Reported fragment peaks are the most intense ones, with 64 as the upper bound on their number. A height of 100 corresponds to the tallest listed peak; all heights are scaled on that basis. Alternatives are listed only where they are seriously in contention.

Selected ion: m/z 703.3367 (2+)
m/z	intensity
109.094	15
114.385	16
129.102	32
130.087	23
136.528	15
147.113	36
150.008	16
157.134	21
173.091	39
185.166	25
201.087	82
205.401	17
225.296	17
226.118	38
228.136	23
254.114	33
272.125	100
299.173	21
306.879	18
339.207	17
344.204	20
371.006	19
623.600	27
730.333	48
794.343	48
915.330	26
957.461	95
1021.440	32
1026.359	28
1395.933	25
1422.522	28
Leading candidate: EAAINIEGM(ox)NAEK (prob. 90%)
PTMs: oxidation on M9
Calculated monoisotopic mass: 1404.6555 Da
Matched intensity: 56%
Cleavages seen: 4 of 12
Protein: (Fe-S)-binding protein (TPE_1245, S5ZU81)
Labelled peaks:
y1-H2O: 129.10
y1-NH3: 130.09
y1: 147.11
a2: 173.09
b2: 201.09
b3-H2O: 254.11
b3: 272.13
internal AIN: 299.17
y7-CH4SO: 730.33
y7: 794.34
y9-CH4SO: 957.46

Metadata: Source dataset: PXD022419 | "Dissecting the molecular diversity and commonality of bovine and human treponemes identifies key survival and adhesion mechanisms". Digestion enzyme: trypsin. Instrument used: Q Exactive.